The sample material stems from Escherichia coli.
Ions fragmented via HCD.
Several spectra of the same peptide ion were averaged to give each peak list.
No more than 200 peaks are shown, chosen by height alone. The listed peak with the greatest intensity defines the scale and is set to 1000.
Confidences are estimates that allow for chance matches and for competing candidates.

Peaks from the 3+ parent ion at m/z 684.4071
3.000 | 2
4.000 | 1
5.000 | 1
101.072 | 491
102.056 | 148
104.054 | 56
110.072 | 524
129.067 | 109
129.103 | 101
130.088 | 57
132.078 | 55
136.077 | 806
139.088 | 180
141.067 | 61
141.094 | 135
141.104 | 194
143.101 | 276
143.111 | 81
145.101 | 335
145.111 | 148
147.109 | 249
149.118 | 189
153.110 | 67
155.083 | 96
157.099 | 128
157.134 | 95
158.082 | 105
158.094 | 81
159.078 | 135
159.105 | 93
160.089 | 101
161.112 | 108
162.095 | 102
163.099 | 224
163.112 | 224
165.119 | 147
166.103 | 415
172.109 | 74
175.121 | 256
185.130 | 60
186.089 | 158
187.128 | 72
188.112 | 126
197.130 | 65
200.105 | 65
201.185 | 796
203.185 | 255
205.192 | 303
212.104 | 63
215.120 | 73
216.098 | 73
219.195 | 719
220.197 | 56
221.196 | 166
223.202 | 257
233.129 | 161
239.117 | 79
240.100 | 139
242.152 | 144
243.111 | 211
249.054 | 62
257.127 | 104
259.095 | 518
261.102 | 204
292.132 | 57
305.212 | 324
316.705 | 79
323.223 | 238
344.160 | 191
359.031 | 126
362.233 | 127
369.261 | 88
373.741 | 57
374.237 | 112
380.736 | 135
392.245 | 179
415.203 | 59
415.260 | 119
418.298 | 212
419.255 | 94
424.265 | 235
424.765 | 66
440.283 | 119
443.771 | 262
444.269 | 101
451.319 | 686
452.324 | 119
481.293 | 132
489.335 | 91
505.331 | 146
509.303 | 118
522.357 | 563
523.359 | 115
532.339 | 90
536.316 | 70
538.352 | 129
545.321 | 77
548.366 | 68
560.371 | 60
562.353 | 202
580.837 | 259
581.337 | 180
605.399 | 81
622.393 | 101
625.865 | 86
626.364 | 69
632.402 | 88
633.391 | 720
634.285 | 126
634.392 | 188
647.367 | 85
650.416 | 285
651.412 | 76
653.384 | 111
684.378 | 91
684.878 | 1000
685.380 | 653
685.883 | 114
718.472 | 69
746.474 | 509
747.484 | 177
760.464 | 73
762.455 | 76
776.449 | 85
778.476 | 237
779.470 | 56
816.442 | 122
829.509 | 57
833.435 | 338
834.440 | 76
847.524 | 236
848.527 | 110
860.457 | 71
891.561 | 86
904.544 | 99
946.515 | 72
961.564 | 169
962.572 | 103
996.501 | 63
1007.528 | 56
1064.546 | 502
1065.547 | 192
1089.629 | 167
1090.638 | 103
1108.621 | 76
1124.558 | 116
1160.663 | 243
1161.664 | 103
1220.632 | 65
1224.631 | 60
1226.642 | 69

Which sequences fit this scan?
[iTRAQ8plex]-SLGALTGGQALQQAK[iTRAQ8plex]
Confidence: almost certain

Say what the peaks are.
b4 633.391, y1 451.319, y2 522.357, b5 746.474, imm(Q) 101.072, whole tag 305.212, y3 650.416, b10 1160.663, y4 778.476, b6 847.524, internal-GGQ 243.111, b3 562.353, internal-TGGQ 344.160, b4 M+1 634.392, b1 392.245, b5 M+1 747.484, b8 961.564, b9 1089.629, b2 505.331, internal-LGA 242.152, y1 M+1 452.324, y2 M+1 523.359, y10(2+) 653.384, b6 M+1 848.527, internal-GQA 257.127, b8 M+1 962.572, b10 M+1 1161.664, b9 M+1 1090.638, b7 904.544, y3-H2O 632.402, y5 891.561, a4 605.399, y3 M+1 651.412, internal-TGG 216.098, y4-H2O 760.464, a5 718.472, b6-H2O 829.509, y4 M+1 779.470

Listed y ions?
y1, y2, y3, y4, y5 and y10.

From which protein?
Isocitrate lyase (aceA, P0A9G6), residues 68 to 82.

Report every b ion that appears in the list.
b1, b2, b3, b4, b5, b6, b7, b8, b9 and b10.

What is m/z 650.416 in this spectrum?
mz=650.416; ion=y3; description=the last 3 residues (QAK), charge 1+